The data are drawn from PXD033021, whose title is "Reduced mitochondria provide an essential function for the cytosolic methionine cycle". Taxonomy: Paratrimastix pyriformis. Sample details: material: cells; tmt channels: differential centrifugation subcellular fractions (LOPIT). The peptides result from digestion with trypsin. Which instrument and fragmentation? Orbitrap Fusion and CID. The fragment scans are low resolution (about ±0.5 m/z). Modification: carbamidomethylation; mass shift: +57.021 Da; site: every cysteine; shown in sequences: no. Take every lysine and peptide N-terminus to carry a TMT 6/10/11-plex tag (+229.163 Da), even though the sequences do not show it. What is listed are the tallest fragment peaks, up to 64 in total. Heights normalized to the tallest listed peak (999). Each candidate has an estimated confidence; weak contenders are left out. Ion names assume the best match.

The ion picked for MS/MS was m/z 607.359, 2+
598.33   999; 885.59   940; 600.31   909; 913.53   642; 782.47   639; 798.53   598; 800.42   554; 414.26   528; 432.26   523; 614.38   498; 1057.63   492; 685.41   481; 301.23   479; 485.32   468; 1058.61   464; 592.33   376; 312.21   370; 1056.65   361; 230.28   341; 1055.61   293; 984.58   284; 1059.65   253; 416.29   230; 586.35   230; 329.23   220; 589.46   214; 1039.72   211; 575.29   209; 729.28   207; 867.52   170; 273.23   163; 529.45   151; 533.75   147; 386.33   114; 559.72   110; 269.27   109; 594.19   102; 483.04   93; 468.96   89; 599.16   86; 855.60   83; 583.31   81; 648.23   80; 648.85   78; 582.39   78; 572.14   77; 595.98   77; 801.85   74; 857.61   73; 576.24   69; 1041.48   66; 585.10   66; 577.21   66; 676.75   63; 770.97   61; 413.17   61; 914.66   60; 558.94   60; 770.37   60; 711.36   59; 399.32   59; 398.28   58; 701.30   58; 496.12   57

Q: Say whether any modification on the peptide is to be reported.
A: The answer is no.

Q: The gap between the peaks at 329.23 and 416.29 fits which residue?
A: The gap comes to 87.06. The residue that fits is serine (S), residue mass 87.03.

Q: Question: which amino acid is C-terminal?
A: Residue: arginine (R).

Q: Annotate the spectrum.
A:
- y3, 329.23
- y4, 416.29
- y5, 529.45
- y6, 600.31
- y7, 729.28
- y8, 800.42
- y9, 913.53
- b1, 301.23
- b2, 414.26
- b3, 485.32
- b4, 614.38
- b5, 685.41
- b6, 798.53
- b7, 885.59
- b9, 1039.72
- y3-NH3, 312.21
- y4-H2O, 398.28
- y4-NH3, 399.32
- y6-H2O, 582.39
- y6-NH3, 583.31
- y7-H2O, 711.36
- b7-H2O, 867.52
- a1, 273.23
- a2, 386.33
- a4, 586.35
- a7, 857.61
- p-H2O++, 598.33
- y9 13C, 914.66

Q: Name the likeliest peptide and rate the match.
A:
* ALAEALSPGR	secure, 99%

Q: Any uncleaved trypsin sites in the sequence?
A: No missed sites.

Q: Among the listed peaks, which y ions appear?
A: y3, y4, y5, y6, y7, y8 and y9.

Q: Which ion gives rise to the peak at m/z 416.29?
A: Ion: y4. m/z: 416.29. Corresponds to the last 4 residues (SPGR), charge 1+.